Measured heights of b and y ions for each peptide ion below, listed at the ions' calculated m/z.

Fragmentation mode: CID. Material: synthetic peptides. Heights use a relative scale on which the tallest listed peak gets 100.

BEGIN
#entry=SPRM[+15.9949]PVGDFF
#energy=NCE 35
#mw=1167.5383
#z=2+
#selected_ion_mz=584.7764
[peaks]
166.086 : 1 y1
313.155 : 28 y2
341.193 : 3 b3
342.679 : 1 b6^2
428.182 : 14 y3
485.203 : 7 y4
488.229 : 48 b4
502.237 : 100 b9^2
541.260 : 4 y9^2
681.324 : 12 y6
684.350 : 46 b6
741.371 : 8 b7
828.360 : 3 y7
856.398 : 37 b8
984.461 : 2 y8
1003.467 : 9 b9
END

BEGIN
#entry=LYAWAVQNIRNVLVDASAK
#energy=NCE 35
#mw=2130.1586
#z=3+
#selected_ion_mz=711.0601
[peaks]
277.155 : 8 b2
348.192 : 5 b3
376.219 : 2 y4
491.246 : 3 y5
534.271 : 4 b4
536.809 : 6 y10^2
590.314 : 15 y6
593.351 : 4 y11^2
605.308 : 4 b5
608.335 : 5 b10^2
650.373 : 5 y12^2
665.357 : 9 b11^2
703.398 : 16 y7
704.377 : 7 b6
714.891 : 5 b12^2
763.936 : 26 y14^2
771.433 : 13 b13^2
799.455 : 41 y15^2
820.967 : 4 b14^2
832.435 : 1 b7
892.494 : 46 y16^2
913.999 : 2 b16^2
916.510 : 4 y9
928.013 : 100 y17^2
957.515 : 2 b17^2
1009.545 : 6 y18^2
1059.562 : 2 b9
END

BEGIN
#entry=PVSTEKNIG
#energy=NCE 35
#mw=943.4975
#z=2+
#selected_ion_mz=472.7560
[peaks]
189.123 : 4 y2
197.128 : 26 b2
284.160 : 7 b3
303.166 : 1 y3
378.698 : 3 b7^2
385.208 : 3 b4
424.230 : 1 y8^2
431.261 : 5 y4
435.240 : 47 b8^2
514.251 : 8 b5
560.304 : 5 y5
642.346 : 10 b6
661.352 : 9 y6
748.384 : 100 y7
756.389 : 12 b7
847.452 : 6 y8
END

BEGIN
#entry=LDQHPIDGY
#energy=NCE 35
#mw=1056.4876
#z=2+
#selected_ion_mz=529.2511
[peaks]
182.081 : 42 y1
239.103 : 25 y2
354.130 : 25 y3
415.196 : 8 y7^2
438.714 : 100 b8^2
494.236 : 8 b4
564.266 : 25 y5
704.373 : 17 b6
819.400 : 8 b7
876.421 : 33 b8
END

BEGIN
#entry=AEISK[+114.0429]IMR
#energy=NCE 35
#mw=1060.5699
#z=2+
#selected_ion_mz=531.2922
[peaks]
175.119 : 9 y1
201.087 : 19 b2
306.159 : 23 y2
314.171 : 8 b3
331.194 : 3 y4^2
374.710 : 4 y5^2
401.203 : 4 b4
419.243 : 29 y3
431.252 : 100 y6^2
444.236 : 1 b7^2
495.774 : 4 y7^2
643.341 : 10 b5
661.381 : 17 y4
748.413 : 59 y5
756.425 : 15 b6
861.497 : 33 y6
887.466 : 18 b7
END

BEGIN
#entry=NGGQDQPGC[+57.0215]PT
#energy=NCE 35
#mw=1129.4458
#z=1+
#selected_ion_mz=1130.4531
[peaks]
377.149 : 1 y3
472.179 : 1 b5
531.223 : 80 y5
600.237 : 4 b6
659.282 : 21 y6
754.311 : 4 b8
774.309 : 5 y7
902.367 : 2 y8
914.342 : 100 b9
959.389 : 9 y9
1011.395 : 7 b10
1016.410 : 6 y10
END

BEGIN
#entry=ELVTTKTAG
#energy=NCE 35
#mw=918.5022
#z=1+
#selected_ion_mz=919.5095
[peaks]
342.202 : 2 b3
376.219 : 8 y4
443.250 : 4 b4
477.267 : 12 y5
544.298 : 16 b5
578.314 : 18 y6
672.393 : 24 b6
677.383 : 6 y7
773.440 : 81 b7
790.467 : 9 y8
844.477 : 100 b8
END